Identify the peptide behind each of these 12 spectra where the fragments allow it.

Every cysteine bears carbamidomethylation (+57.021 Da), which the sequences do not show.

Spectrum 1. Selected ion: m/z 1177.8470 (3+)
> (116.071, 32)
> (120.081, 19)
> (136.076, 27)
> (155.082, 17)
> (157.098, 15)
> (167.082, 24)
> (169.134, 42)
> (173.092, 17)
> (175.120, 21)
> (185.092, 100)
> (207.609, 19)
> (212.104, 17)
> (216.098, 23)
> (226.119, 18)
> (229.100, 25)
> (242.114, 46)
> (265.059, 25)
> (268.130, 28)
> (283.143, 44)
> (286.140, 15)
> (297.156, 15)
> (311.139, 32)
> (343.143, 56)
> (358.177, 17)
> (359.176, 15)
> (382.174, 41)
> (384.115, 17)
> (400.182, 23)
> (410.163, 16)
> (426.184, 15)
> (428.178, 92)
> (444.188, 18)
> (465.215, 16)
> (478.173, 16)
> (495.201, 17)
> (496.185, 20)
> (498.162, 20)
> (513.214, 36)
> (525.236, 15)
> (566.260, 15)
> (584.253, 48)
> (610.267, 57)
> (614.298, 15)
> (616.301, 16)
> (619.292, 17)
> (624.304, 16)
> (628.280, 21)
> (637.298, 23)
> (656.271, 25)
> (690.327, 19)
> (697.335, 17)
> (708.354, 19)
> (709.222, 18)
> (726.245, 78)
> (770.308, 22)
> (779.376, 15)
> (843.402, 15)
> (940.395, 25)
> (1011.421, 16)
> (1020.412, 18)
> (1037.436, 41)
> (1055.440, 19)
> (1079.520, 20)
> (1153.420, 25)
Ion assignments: 116.071 [y1 +P], 384.115 [y3 +TS[Phospho]], 498.162 [y4 +N], 726.245 [y6 +PM], 1153.420 [y11], 311.139 [b2 +YF], 382.174 [b3 +A], 185.092 [y2-H3PO4], 265.059 [y2-H2O], 286.140 [y3-H3PO4], 400.182 [y4-H3PO4], 628.280 [y6-H3PO4], 709.222 [y6-NH3], 1055.440 [y11-H3PO4], 465.215 [b4-H2O], 566.260 [b5-H2O], 637.298 [b6-H2O], 779.376 [b8-H2O], 1079.520 [b11-H2O], 283.143 [a2], 242.114 [internal-PSG], 343.143 [internal-PMN], 358.177 [internal-PLM[Oxidation]], 428.178 [internal-PSGGE], 444.188 [internal-PMNT], 120.081 [imm. F], 136.076 [imm. Y]
Top hit: YFATTAAAQATGPLM[Oxidation]GAATEAGNPVPSGGEPMNTS[Phospho]P, 0.60

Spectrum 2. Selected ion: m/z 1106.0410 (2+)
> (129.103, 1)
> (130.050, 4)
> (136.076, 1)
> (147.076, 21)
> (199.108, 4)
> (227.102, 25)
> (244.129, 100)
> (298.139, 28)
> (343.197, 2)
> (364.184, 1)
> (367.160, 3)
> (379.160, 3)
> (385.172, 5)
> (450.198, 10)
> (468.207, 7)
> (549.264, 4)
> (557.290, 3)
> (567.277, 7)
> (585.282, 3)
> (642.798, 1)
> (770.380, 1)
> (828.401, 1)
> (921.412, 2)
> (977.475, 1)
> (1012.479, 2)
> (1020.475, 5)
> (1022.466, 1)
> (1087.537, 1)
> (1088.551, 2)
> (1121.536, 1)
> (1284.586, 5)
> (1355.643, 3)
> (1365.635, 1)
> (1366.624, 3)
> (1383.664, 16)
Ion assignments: 147.076 [y1 +Q], 244.129 [y2 +P], 343.197 [y3 +V], 828.401 [y8], 364.184 [b3 +VYT], 770.380 [b7], 1012.479 [b10 +NGA], 1284.586 [b13 +TNG], 642.798 [b13^2], 1383.664 [b14 +V], 130.050 [y1-NH3], 227.102 [y2-NH3], 585.282 [y6-NH3], 1365.635 [b14-H2O], 1366.624 [b14-NH3], 199.108 [internal-TP], 298.139 [internal-PEA], 385.172 [internal-PEAS], 136.076 [imm. Y]
Top hit: VYTPAHTNGATNGVPEASTVPQ, 0.90
Mods: none | Chemical formula: C95H147N27O34 | Bond coverage: 8 of 21

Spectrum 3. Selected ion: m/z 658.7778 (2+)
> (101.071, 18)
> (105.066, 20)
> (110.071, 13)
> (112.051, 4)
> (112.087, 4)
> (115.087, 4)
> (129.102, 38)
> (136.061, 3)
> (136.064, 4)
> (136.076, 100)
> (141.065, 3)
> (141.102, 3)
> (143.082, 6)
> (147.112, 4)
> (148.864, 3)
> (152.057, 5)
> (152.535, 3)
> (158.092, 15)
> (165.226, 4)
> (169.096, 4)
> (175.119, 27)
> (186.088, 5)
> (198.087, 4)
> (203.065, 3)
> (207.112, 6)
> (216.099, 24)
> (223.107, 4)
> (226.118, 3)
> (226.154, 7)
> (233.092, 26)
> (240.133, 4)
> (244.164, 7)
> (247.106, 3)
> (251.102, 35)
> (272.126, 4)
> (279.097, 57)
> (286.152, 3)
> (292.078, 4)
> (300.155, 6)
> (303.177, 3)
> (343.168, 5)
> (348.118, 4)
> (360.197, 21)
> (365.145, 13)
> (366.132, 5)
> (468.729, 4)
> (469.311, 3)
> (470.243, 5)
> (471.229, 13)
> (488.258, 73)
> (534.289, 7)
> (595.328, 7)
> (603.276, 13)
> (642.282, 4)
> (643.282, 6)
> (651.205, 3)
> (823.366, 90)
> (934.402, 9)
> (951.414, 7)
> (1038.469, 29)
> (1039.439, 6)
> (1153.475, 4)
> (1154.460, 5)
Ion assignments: 175.119 [y1 +R], 303.177 [y3 +GA], 360.197 [y4 +G], 488.258 [y5 +Q], 603.276 [y6 +D], 823.366 [y8 +YG], 951.414 [y9 +Q], 1038.469 [y10 +S], 1153.475 [y11 +D], 279.097 [b2 +YD], 366.132 [b3 +S], 158.092 [y1-NH3], 286.152 [y3-NH3], 343.168 [y4-NH3], 471.229 [y5-NH3], 643.282 [y7-NH3], 934.402 [y9-NH3], 348.118 [b3-H2O], 251.102 [a2], 186.088 [internal-QG], 198.087 [internal-SQ-H2O], 203.065 [internal-DS], 216.099 [internal-SQ], 101.071 [imm. Q], 112.087 [imm. R-NH3], 136.076 [imm. Y]
Top hit: YDSQYGDQGGAR, 0.99
Mods: none | Chemical formula: C54H77N17O22 | Bond coverage: 9 of 11

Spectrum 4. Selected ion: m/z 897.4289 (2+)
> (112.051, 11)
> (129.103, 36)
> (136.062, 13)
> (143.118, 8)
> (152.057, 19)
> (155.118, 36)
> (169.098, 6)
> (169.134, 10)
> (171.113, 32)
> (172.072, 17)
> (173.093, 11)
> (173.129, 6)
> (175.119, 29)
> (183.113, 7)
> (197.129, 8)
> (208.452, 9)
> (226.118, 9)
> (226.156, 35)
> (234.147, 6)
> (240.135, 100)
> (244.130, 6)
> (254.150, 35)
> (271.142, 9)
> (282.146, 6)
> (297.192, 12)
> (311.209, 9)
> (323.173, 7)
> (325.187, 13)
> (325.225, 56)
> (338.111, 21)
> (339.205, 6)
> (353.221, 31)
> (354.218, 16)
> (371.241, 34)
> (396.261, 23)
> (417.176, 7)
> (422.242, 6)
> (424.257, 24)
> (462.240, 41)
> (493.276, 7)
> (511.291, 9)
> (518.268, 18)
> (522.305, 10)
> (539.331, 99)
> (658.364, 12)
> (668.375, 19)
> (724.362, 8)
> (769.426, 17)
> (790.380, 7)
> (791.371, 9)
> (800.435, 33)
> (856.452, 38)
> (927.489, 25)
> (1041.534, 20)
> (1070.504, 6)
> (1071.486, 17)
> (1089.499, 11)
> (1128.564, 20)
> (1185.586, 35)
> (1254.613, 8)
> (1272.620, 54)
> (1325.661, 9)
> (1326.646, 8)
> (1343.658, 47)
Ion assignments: 175.119 [y1 +R], 371.241 [y3 +PV], 539.331 [y5 +PA], 668.375 [y6 +E], 769.426 [y7 +T], 856.452 [y8 +S], 927.489 [y9 +A], 1041.534 [y10 +N], 1128.564 [y11 +S], 1185.586 [y12 +G], 1272.620 [y13 +S], 1343.658 [y14 +A], 171.113 [b2 +VA], 338.111 [b3 +S[Phospho]], 354.218 [y3-NH3], 522.305 [y5-NH3], 240.135 [b3-H3PO4], 353.221 [b4-H3PO4], 424.257 [b5-H3PO4], 511.291 [b6-H3PO4], 143.118 [a2], 169.098 [internal-PA], 169.134 [internal-PV-CO], 197.129 [internal-PV]
Top hit: VAS[Phospho]IASGSNASTEPAPVR, 0.99
Mods: phosphorylation on S3 | Chemical formula: C71H121N22O30P | Bond coverage: 14 of 17

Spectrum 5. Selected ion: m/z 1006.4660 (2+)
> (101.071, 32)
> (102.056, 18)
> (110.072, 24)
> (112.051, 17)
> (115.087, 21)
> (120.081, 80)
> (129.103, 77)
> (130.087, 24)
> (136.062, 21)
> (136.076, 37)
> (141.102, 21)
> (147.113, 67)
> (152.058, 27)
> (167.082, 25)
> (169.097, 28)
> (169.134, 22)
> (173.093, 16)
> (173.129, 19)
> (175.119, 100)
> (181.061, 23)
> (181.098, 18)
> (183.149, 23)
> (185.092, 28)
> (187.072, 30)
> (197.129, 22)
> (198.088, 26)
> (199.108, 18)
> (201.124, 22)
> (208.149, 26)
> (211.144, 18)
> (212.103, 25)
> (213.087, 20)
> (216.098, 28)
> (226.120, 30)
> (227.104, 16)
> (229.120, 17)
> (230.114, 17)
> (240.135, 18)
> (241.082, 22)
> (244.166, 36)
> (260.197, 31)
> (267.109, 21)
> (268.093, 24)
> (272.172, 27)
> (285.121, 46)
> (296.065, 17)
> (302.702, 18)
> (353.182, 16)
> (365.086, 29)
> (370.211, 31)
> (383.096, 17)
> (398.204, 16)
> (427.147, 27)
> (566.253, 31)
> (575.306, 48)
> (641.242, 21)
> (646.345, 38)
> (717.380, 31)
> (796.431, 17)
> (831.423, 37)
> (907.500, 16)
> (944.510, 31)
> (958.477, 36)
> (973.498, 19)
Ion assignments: 147.113 [y1 +K], 260.197 [y2 +L], 575.306 [y5 +GEE], 646.345 [y6 +A], 717.380 [y7 +A], 831.423 [y8 +N], 944.510 [y9 +L], 296.065 [b2 +S[Phospho]Q], 383.096 [b3 +S], 129.103 [y1-H2O], 130.087 [y1-NH3], 198.088 [b2-H3PO4], 285.121 [b3-H3PO4], 365.086 [b3-H2O], 398.204 [b4-H3PO4], 370.211 [internal-LNAA], 101.071 [imm. Q], 102.056 [imm. E]
Top hit: S[Phospho]QSLTNDELLNAAGEELK, 0.80 or SQS[Phospho]LTNDELLNAAGEELK, 0.20

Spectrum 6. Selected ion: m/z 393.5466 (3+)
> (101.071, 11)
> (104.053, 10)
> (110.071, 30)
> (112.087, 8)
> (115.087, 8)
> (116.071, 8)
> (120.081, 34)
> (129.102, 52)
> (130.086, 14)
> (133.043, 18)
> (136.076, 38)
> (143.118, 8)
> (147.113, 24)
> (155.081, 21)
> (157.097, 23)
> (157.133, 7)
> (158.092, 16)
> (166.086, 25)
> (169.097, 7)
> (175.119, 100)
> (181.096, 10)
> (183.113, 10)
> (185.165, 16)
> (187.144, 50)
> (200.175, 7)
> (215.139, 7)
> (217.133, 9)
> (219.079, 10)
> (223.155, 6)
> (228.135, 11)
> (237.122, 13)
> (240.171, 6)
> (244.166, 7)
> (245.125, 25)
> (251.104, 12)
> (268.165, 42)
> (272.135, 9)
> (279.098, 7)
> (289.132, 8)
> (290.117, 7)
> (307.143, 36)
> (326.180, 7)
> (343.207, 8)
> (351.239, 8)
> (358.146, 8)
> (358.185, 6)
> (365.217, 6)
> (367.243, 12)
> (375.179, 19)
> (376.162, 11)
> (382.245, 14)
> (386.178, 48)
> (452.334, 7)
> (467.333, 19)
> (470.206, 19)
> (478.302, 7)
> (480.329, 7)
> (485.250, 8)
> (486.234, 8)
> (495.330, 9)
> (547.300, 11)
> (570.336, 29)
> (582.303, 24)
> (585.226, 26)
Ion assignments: 147.113 [y1 +K], 307.143 [y2 +C], 470.206 [y3 +Y], 382.245 [b4], 495.330 [b5 +I], 129.102 [y1-H2O], 130.086 [y1-NH3], 289.132 [y2-H2O], 290.117 [y2-NH3], 365.217 [b4-NH3], 183.113 [b4-NH3^2], 478.302 [b5-NH3], 200.175 [a2], 467.333 [a5], 133.043 [imm. C(cam)], 136.076 [imm. Y]
Top hit: KVPGIVDYCK, 0.99
Mods: only the fixed ones | Chemical formula: C53H87N13O15S | Bond coverage: 5 of 9

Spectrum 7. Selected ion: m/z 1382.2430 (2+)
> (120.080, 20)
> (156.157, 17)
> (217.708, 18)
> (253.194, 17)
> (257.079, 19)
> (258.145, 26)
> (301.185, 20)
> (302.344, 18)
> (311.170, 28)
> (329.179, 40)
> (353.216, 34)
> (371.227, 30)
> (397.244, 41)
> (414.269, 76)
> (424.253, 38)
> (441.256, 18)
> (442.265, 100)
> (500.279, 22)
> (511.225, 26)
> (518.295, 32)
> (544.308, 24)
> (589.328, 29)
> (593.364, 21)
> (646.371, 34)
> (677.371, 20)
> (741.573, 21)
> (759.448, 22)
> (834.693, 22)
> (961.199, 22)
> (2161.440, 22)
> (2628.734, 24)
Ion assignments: 646.371 [y6], 759.448 [y7 +I], 329.179 [b4], 442.265 [b5 +L], 311.170 [b4-H2O], 424.253 [b5-H2O], 301.185 [a4], 414.269 [a5], 258.145 [internal-SGL], 371.227 [internal-SGLL], 120.080 [imm. F]
Top hit: LASGLLFSMPITLDVSEETISELGLK, 0.60

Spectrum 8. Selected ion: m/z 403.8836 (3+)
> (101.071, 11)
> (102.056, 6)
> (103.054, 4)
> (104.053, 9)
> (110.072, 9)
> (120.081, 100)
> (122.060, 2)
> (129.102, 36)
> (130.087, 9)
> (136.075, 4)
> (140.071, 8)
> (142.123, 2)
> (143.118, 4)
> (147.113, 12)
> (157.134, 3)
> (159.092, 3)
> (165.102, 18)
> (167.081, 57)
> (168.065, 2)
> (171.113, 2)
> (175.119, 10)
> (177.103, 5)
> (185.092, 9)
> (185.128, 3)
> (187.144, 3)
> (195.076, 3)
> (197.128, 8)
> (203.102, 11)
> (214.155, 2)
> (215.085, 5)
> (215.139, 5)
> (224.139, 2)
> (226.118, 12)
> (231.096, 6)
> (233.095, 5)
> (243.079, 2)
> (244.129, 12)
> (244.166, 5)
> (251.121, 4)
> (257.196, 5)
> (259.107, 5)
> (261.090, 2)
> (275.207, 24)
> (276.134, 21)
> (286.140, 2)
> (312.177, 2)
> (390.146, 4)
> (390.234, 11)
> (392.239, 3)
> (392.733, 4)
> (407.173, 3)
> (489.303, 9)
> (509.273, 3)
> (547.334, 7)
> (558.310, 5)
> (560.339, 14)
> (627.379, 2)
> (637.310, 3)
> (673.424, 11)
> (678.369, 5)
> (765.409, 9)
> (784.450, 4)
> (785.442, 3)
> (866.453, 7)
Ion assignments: 147.113 [y1 +K], 244.166 [y2 +P], 547.334 [y4 +FR], 678.369 [y5 +M], 765.409 [y6 +S], 866.453 [y7 +T], 231.096 [b2 +TE], 129.102 [y1-H2O], 130.087 [y1-NH3], 203.102 [a2], 102.056 [imm. E], 104.053 [imm. M], 120.081 [imm. F]
Top hit: TEITSMFRPK, 0.95
Mods: none | Chemical formula: C53H88N14O16S | Bond coverage: 7 of 9
Another precursor seems to contribute: EMFQLAVDKK (3+), giving 261.090 [b2], 275.207 [y2], 390.234 [y3], 489.303 [y4], 560.339 [y5], 673.424 [y6]

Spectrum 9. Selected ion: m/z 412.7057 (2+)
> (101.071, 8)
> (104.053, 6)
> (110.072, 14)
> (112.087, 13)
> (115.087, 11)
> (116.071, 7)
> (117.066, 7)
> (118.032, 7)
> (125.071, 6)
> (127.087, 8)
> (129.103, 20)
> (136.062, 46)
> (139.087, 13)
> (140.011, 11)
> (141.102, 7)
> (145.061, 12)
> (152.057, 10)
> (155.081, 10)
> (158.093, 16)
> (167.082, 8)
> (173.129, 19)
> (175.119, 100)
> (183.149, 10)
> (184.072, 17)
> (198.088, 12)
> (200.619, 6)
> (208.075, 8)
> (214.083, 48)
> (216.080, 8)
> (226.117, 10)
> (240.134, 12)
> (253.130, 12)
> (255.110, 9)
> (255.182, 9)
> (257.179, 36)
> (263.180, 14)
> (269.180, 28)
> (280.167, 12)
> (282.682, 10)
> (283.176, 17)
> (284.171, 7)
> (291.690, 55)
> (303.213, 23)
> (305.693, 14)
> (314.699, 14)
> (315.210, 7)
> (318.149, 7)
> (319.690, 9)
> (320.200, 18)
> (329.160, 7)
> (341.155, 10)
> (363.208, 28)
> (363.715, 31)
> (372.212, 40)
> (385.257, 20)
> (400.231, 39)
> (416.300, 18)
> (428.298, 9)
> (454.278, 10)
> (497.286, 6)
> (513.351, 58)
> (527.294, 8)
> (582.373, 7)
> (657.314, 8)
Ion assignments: 175.119 [y1 +R], 303.213 [y2 +K], 416.300 [y3 +L], 513.351 [y4 +P], 257.179 [y4^2], 145.061 [b2 +SG], 158.093 [y1-NH3], 582.373 [y5-H3PO4], 291.690 [y5-H3PO4^2], 320.200 [y6-H3PO4^2], 214.083 [b3-H3PO4], 117.066 [a2], 363.715 [p-H3PO4^2], 112.087 [imm. R-NH3]
Top hit: SGS[Phospho]PLKR, 0.99
Mods: phosphorylation on S3 | Chemical formula: C31H58N11O13P | Bond coverage: 5 of 6

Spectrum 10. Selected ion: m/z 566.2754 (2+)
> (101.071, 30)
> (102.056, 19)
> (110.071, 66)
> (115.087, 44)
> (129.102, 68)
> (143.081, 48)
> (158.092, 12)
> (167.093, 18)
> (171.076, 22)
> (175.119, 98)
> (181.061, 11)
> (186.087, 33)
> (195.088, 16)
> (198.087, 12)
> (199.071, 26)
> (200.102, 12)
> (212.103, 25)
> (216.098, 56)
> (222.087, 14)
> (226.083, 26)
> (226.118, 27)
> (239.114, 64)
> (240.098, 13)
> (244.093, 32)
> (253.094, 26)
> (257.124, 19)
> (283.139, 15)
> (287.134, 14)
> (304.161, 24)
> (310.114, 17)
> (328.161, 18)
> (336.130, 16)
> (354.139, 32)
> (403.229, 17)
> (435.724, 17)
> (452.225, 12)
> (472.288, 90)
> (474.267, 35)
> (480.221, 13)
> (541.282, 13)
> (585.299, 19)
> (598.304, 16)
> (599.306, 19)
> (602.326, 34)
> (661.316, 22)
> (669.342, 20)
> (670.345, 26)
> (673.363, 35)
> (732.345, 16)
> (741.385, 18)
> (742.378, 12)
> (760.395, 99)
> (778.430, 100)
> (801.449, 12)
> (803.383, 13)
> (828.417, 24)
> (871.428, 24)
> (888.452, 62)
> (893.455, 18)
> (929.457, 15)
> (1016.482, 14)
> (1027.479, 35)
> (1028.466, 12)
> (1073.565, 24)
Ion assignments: 175.119 [y1 +R], 304.161 [y2 +E], 403.229 [y3 +V], 474.267 [y4 +A], 602.326 [y5 +Q], 673.363 [y6 +A], 760.395 [y7 +S], 888.452 [y8 +Q], 244.093 [b2 +NE], 158.092 [y1-NH3], 287.134 [y2-NH3], 585.299 [y5-NH3], 742.378 [y7-H2O], 871.428 [y8-NH3], 435.724 [y8-H2O^2], 226.083 [b2-H2O], 354.139 [b3-H2O], 216.098 [a2], 101.071 [imm. Q], 102.056 [imm. E]
Top hit: NEQSAQAVER, 0.99
Mods: none | Chemical formula: C44H74N16O19 | Bond coverage: 8 of 9

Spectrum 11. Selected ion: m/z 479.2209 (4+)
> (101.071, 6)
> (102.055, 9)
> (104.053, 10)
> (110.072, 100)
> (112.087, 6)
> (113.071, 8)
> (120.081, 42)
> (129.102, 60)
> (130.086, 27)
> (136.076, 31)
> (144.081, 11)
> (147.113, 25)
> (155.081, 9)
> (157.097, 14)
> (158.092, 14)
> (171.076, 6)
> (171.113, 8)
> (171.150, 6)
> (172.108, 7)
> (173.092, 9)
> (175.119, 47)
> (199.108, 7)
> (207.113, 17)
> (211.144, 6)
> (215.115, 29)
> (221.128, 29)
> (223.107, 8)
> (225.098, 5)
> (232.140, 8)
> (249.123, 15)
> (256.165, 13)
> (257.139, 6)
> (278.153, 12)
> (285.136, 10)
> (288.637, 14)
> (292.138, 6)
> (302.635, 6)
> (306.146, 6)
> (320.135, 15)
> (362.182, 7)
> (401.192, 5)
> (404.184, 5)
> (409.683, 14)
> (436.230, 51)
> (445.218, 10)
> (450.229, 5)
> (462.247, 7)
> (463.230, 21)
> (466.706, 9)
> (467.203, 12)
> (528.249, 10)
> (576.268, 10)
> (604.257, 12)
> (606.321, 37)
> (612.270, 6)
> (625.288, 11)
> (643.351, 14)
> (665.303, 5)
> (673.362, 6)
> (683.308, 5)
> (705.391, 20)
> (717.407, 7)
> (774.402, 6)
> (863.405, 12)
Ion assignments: 147.113 [y1 +K], 278.153 [y2 +M], 528.249 [y4 +SY], 665.303 [y5 +H], 863.405 [y7 +PT], 625.288 [b11^2], 129.102 [y1-H2O], 130.086 [y1-NH3], 320.135 [b3-H2O], 467.203 [b4-H2O], 604.257 [b5-H2O], 302.635 [b5-H2O^2], 409.683 [b7-H2O^2], 466.706 [b8-H2O^2], 102.055 [a1], 173.092 [a2], 104.053 [imm. M], 110.072 [imm. H], 120.081 [imm. F], 136.076 [imm. Y]
Top hit: EAHFHVDNTPTHSYMK, 0.90
Mods: none | Chemical formula: C84H120N24O26S | Bond coverage: 5 of 15

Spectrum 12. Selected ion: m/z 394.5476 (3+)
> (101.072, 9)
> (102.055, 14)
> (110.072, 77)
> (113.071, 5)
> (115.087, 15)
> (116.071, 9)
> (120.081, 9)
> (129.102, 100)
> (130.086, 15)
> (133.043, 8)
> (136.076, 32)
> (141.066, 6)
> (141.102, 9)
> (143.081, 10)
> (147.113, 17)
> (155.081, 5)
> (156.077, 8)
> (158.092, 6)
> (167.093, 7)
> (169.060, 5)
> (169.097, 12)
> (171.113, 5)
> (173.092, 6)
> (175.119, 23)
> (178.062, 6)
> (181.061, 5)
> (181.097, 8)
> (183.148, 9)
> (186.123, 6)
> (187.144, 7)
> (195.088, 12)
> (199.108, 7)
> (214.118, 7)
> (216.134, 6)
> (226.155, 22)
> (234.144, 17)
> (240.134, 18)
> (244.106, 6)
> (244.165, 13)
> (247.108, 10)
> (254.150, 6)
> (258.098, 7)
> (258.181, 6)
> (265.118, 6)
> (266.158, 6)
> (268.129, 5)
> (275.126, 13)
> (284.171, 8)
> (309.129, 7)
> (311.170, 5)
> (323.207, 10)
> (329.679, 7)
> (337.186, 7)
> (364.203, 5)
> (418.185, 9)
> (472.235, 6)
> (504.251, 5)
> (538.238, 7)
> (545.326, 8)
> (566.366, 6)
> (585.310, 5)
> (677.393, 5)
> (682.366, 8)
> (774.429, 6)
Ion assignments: 147.113 [y1 +K], 234.144 [y2 +S], 545.326 [y5 +PTI], 774.429 [y8 +ASA], 214.118 [b2 +VN], 129.102 [y1-H2O], 130.086 [y1-NH3], 216.134 [y2-H2O], 275.126 [b6-NH3^2], 186.123 [a2], 309.129 [internal-NGH], 110.072 [imm. H]
Top hit: VNGHASAPTISK, 0.90
Mods: none | Chemical formula: C50H84N16O17 | Bond coverage: 5 of 11

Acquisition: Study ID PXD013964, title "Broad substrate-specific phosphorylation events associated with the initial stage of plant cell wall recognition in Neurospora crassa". Taxon: Neurospora crassa. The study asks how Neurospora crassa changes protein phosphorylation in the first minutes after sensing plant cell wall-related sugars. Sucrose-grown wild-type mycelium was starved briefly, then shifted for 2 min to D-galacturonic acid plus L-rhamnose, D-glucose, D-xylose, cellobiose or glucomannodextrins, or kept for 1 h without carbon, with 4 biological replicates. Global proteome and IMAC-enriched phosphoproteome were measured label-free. Peptides were produced with trypsin as the protease. Run on Q Exactive.